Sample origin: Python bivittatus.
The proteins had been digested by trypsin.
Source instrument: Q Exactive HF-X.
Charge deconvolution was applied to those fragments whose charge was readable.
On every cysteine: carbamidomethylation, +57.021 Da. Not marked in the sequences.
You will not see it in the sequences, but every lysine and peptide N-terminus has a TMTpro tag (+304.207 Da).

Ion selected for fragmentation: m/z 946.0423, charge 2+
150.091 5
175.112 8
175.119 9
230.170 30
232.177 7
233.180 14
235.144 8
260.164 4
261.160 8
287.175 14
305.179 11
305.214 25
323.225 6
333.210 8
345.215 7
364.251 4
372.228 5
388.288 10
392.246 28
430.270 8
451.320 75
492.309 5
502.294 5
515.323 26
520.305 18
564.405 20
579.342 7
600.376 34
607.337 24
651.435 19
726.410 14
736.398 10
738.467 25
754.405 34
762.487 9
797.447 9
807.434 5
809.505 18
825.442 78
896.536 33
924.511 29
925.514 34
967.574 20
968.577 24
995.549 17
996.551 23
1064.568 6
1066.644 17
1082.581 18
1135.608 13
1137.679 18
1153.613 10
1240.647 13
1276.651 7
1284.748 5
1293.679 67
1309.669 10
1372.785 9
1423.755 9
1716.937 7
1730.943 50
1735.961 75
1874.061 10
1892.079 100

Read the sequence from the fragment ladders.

The precursor ion (m/z 946.0423, charge 2+) has a neutral mass of 1890.070 Da.

y series, C-terminal end first, starting from the mass of water plus a proton (19.018):
y1 451.320: +432.302 = K(+304.21)
y2 564.405: +113.085 = L/I
y3 651.435: +87.030 = S
y4 738.467: +87.032 = S
y5 809.505: +71.038 = A
y6 896.536: +87.031 = S
y7 967.574: +71.038 = A
y8 1066.644: +99.070 = V
y9 1137.679: +71.035 = A
y10 1284.748: +147.069 = F
From the final y ion to the whole peptide (MH+): 606.33 = a gap (residues unknown)

b-ion ladder, read starting at the N-terminus, from a single proton (1.007):
b1 392.246: +391.239 = S with the terminal +304.21
b2 520.305: +128.059 = Q
b3 607.337: +87.032 = S
b4 754.405: +147.068 = F
b5 825.442: +71.037 = A
b6 924.511: +99.069 = V
b7 995.549: +71.038 = A
b8 1082.581: +87.032 = S
b9 1153.613: +71.032 = A
b10 1240.647: +87.034 = S
Taking water and the last b ion from MH+ leaves 632.42 = a gap (residues unknown)

The peptide assignment is SQSFAVASASSIK, for which the calculated mass is 1890.071 Da. Caveat: nothing in these steps tells L from I.

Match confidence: 99%
What each peak is: b5 825.44, y1 451.32, b4 754.41, y6 896.54, b6 924.51, b1 392.25, y4 738.47, whole tag 305.21, y7 iso1 968.58, b3 607.34, y7 967.57, y2 564.41, y3 651.44, b2 520.31, y5 809.51, b8 1082.58, y9 1137.68, y8 1066.64, b7 995.55, a4 726.41, b10 1240.65, b9-H2O 1135.61, b11-H2O 1309.67, b9 1153.61, b4-H2O 736.40, a5 797.45, a3 579.34, b8-H2O 1064.57, a2 492.31, b5-H2O 807.43, b2-H2O 502.29, y10 1284.75, a1 364.25